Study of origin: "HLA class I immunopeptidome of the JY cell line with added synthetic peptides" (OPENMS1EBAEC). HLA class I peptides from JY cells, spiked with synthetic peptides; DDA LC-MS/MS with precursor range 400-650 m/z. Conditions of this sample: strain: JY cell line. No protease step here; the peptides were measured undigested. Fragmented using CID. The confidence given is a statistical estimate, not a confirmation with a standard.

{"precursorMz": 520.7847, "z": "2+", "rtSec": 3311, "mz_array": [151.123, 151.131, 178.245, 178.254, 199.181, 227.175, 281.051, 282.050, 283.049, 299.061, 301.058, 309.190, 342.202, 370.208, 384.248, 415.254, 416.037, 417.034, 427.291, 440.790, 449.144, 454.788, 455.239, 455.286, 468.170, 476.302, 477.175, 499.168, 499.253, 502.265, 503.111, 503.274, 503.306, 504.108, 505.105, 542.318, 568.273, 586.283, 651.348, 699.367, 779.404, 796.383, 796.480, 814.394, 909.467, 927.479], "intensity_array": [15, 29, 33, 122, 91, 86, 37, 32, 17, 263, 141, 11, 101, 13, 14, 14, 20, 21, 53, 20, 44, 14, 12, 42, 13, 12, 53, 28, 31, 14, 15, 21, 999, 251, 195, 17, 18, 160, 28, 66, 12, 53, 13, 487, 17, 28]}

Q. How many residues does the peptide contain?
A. 9 residues long.

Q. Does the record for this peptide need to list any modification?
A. Nope.

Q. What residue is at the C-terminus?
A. Leucine or isoleucine, written L/I.

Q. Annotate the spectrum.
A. a2+ at 199.181, b2+ at 227.175, b3+ at 342.202, y3+ at 370.208, a4+ at 427.291, b8++ at 455.239, b4+ at 455.286, y4+ at 499.253, b5+ at 542.318, y5-H2O+ at 568.273, y5+ at 586.283, y6+ at 699.367, y7-H2O+ at 796.383, y7+ at 814.394, b8+ at 909.467, y8+ at 927.479

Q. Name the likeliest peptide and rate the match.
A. ILDISEHTL
Conf.: 99%